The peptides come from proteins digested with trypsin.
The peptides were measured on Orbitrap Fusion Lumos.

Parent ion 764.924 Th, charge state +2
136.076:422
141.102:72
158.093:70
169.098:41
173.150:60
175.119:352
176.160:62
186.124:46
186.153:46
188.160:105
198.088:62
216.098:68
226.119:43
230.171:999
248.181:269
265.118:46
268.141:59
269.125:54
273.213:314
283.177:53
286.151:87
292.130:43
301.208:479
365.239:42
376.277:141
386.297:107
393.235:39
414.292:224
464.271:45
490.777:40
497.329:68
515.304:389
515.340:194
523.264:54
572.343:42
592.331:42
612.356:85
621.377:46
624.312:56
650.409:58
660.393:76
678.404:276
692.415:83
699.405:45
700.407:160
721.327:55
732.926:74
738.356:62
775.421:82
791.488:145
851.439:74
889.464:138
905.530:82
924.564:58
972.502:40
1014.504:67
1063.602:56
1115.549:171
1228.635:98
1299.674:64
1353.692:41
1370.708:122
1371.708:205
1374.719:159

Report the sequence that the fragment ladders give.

For the precursor at m/z 764.924 in charge state 2+, the neutral mass is 1527.833 Da.

From the C-terminus, the y series, with water plus one proton (19.018) as its origin:
y1 175.119: +156.101 = R
y? 523.264: +348.145 = a stretch that the mass alone does not identify
y? 624.312: +101.048 = T
y? 738.356: +114.044 = N
y? 851.439: +113.083 = L/I
y? 1014.504: +163.065 = Y
y? 1115.549: +101.045 = T
y? 1228.635: +113.086 = L/I
From the last y ion to the intact peptide (MH+): 300.21 = A with the terminal +229.16

b series from the N-terminal end, starting value H+ (1.007):
b1 301.208: +300.201 = A with the terminal +229.16
b2 414.292: +113.084 = L/I
b3 515.340: +101.048 = T
b4 678.404: +163.064 = Y
b5 791.488: +113.084 = L/I
b6 905.530: +114.042 = N
b8 1063.602: +158.072 = a gap consistent with A + S, or G + T
Gap from the last b ion to MH+ - H2O: 447.23 = a stretch that the mass alone does not identify

Given the precursor mass, the b ion at 1063.602 and the y ion at 523.264 break bonds that are 57.02 apart: G
Given the precursor mass, the b ion at 1063.602 and the y ion at 175.119 break bonds that are 291.13 apart: a gap consistent with Q + Y

Result: [+229.1629]-ALTYLNTG[291.13]R, incomplete where a mass is shown. Each L may be isoleucine.

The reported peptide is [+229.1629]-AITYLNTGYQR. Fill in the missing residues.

291.13: YQ, 291.122 by calculation
The peptide's calculated mass is 1527.825 Da.

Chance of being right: 0.99
What each peak is: y1 at 175.119, y4 at 523.264, y5 at 624.312, y6 at 738.356, y7 at 851.439, y8 at 1014.504, y9 at 1115.549, y10 at 1228.635, b1 at 301.208, b2 at 414.292, b3 at 515.340, b4 at 678.404, b5 at 791.488, b6 at 905.530, b8 at 1063.602, y1-NH3 at 158.093, y2-NH3 at 286.151, y6-NH3 at 721.327, b3-H2O at 497.329, b4-H2O at 660.393, a1 at 273.213, a2 at 386.297, a4 at 650.409, NT-H2O internal at 198.088, NT internal at 216.098, TY internal at 265.118, YQ internal at 292.130, imm. Y at 136.076, tag ion at 230.171